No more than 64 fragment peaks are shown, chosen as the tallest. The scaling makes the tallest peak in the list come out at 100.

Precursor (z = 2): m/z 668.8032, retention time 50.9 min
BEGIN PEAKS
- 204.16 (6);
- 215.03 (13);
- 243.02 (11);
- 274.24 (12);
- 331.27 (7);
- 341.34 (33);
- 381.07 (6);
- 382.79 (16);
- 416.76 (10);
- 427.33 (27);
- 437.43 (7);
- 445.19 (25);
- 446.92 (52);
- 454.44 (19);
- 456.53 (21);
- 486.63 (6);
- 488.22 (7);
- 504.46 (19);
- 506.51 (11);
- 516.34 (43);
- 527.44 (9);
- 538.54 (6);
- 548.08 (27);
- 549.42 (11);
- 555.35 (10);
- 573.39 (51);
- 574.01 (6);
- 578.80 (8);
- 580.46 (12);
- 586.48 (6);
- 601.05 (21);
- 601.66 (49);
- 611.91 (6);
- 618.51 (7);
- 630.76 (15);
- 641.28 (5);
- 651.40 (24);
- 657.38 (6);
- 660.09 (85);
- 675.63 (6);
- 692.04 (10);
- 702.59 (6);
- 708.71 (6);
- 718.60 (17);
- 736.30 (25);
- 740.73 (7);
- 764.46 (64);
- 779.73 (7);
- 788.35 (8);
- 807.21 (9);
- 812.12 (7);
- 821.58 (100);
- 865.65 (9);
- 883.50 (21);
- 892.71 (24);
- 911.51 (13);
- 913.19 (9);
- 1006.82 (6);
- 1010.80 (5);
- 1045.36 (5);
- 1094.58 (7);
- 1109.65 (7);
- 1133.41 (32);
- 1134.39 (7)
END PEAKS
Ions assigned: 204.16 y(2), 215.03 a(2), 243.02 b(2), 341.34 y(3), 382.79 y(6)²⁺, 427.33 b(4)-H2O, 437.43 y(4)-NH3, 445.19 b(4), 446.92 y(8)²⁺, 454.44 y(4), 488.22 a(5), 504.46 y(9)²⁺, 516.34 b(5), 548.08 y(10)²⁺, 555.35 b(6)-H2O, 573.39 b(6), 601.66 y(5), 660.09 p-H2O²⁺, 736.30 b(7), 764.46 y(6), 821.58 y(7), 883.50 b(8), 892.71 y(8), 1094.58 y(10), 1133.41 b(10), 1134.39 b(10) 13C
ID: C(+39.99)VSDAGYFIHGK (confidence 0.75)

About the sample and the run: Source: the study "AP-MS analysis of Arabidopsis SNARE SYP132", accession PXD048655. The origin of the sample is Arabidopsis thaliana. Experimental condition: material: plasma membrane fraction, GFP-trap co-immunoprecipitate. The digestion used trypsin. Peptides were fragmented with CID and the spectra were recorded on LTQ Orbitrap Elite. The fragment scans are low resolution (about ±0.5 m/z).